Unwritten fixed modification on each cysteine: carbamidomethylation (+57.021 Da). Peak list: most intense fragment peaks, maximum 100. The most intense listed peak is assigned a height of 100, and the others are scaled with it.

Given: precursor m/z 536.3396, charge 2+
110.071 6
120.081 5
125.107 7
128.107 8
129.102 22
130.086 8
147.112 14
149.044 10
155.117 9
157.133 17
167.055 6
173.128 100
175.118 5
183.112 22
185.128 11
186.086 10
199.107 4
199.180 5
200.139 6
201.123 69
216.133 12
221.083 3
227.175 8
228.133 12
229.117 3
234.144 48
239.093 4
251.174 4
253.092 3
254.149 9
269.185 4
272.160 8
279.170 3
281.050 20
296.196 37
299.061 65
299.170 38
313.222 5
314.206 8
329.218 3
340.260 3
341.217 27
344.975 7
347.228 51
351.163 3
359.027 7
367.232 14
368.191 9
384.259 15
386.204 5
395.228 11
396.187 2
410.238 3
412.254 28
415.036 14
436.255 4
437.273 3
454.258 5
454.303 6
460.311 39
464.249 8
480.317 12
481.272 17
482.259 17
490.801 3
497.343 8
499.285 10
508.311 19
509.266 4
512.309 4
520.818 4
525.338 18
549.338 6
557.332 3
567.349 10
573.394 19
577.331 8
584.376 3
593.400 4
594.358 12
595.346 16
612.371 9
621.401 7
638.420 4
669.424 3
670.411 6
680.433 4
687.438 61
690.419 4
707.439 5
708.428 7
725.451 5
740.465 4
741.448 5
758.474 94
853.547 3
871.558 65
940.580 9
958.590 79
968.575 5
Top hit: ISLANLLLSK - 99%
Modified residues: none; Chemical formula: C49H90N12O14; Theoretical neutral mass: 1070.6699 Da; Intensity explained: 74%; Cleavages seen: 9 of 9; Protein: Porphobilinogen deaminase (HMBS, P08397); Protein positions: 336-345; Protein's organism: Homo sapiens; Neutral mass: 1070.665 Da; Stretches of unproven order: none
Fragment ions: 173.13 -> a2, 758.47 -> y7, 958.59 -> y9, 201.12 -> b2, 871.56 -> y8, 687.44 -> y6, 347.23 -> y3, 234.14 -> y2, 460.31 -> y4, 299.17 -> int(LAN), 296.20 -> b3-H2O, 412.25 -> int(LANL), 341.22 -> int(NLL), 129.10 -> y1-H2O, 183.11 -> b2-H2O, 573.39 -> y5, 157.13 -> int(LA-CO), 482.26 -> b5-NH3, 481.27 -> b5-H2O, 595.35 -> b6-NH3, 147.11 -> y1, 367.23 -> b4-H2O, 216.13 -> y2-H2O, 228.13 -> int(NL), 594.36 -> b6-H2O, 185.13 -> int(LA), 186.09 -> int(AN), 499.29 -> b5, 612.37 -> b6, 254.15 -> int(SLA-H2O), 940.58 -> y9-H2O, 130.09 -> y1-NH3, 272.16 -> int(SLA), 314.21 -> b3, 227.18 -> int(LL), 708.43 -> b7-NH3, 200.14 -> int(NL-CO), 670.41 -> y6-NH3, 454.30 -> int(NLLL), 386.20 -> int(SLAN), 199.18 -> int(LL-CO), 741.45 -> y7-NH3, 725.45 -> b7, 707.44 -> b7-H2O, 740.47 -> y7-H2O, 853.55 -> y8-H2O, 669.42 -> y6-H2O, 584.38 -> a6, 329.22 -> y3-H2O, 340.26 -> int(LLL)

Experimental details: In terms of species, the sample is from Homo sapiens. The fragments were produced by HCD.